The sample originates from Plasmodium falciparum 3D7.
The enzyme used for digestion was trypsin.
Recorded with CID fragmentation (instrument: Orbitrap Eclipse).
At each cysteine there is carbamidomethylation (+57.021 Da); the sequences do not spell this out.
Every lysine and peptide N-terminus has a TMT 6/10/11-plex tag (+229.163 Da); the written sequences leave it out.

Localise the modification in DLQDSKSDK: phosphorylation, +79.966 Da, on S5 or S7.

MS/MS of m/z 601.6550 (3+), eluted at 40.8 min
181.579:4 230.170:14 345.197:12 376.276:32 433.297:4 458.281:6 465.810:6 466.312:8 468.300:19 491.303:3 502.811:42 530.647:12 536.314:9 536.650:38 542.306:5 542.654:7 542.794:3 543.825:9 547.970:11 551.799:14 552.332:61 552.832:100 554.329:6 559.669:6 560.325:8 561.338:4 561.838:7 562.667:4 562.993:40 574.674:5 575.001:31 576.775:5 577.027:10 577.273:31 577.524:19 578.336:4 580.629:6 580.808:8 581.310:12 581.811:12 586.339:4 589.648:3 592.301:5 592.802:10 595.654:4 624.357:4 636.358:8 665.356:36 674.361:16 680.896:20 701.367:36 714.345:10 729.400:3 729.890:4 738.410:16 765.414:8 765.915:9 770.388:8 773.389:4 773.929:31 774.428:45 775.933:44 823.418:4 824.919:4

y4^2 at 468.300 and y3 at 578.336: consistent with S5, not with S7. It is on S5, making the peptide DLQDS[+79.9663]KSDK.

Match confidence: 98%
Fragment assignments: whole tag (230.170); b1 (345.197); y1 (376.276); b2 (458.281); y4^2 (468.300); y2 (491.303); y5-H3PO4^2 (502.811); y5-H2O^2 (542.794); y5^2 (551.799); y3-H2O (560.325); y3 (578.336); b3 (586.339); prec-H2O^3 (595.654); y7-H3PO4^2 (624.357); b8-H3PO4^2 (665.356); y8-H3PO4^2 (680.896); b4 (701.367); b8^2 (714.345); y8^2 (729.890); b5-H3PO4 (770.388)